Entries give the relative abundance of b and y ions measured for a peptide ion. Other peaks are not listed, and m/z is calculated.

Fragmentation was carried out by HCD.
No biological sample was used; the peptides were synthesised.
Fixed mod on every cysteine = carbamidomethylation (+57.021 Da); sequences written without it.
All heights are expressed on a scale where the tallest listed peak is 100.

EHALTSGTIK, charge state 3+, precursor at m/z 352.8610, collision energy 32
147.11 86 y_1
169.58 1 b_3++
181.13 13 y_3++
209.64 3 y_4++
253.15 15 y_5++
260.20 29 y_2
267.11 45 b_2
303.68 3 y_6++
338.15 100 b_3
361.24 25 y_3
395.74 1 y_8++
418.27 65 y_4
451.23 33 b_4
464.27 6 y_9++
505.30 98 y_5
552.28 16 b_5
606.35 11 y_6
639.31 2 b_6
696.33 1 b_7
719.43 3 y_7
797.38 1 b_8

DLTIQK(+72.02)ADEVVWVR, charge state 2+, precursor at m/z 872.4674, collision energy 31
175.12 65 y_1
229.12 47 b_2
274.19 9 y_2
330.17 87 b_3
460.27 56 y_3
559.34 37 y_4
571.31 20 b_5
642.84 8 b_11++
651.35 5 y_10++
658.40 23 y_5
771.42 10 b_6
787.45 30 y_6
842.46 18 b_7
902.47 60 y_7
957.49 1 b_8
973.51 100 y_8
1086.53 6 b_9
1173.63 88 y_9
1185.60 1 b_10
1284.67 25 b_11
1301.68 52 y_10
1414.77 17 y_11

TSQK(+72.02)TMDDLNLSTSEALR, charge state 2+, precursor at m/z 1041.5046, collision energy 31
175.12 36 y_1
189.09 6 b_2
288.20 17 y_2
317.15 15 b_3
359.24 28 y_3
488.28 14 y_4
517.26 62 b_4
575.31 31 y_5
618.31 21 b_5
667.33 1 y_12++
676.36 36 y_6
732.85 1 y_13++
749.35 4 b_6
763.39 100 y_7
783.38 3 y_14++
797.87 1 b_14++
862.39 1 b_15++
864.38 6 b_7
876.48 45 y_8
883.44 3 y_15++
947.46 3 y_16++
979.40 7 b_8
990.52 67 y_9
990.98 1 y_17++
1092.49 5 b_9
1103.61 26 y_10
1206.53 2 b_10
1218.63 35 y_11
1319.61 9 b_11
1333.66 62 y_12
1406.65 1 b_12
1464.70 46 y_13
1507.69 1 b_13
1565.75 64 y_14
1594.73 1 b_14
1765.86 12 y_15
1794.81 1 b_16
1893.92 1 y_16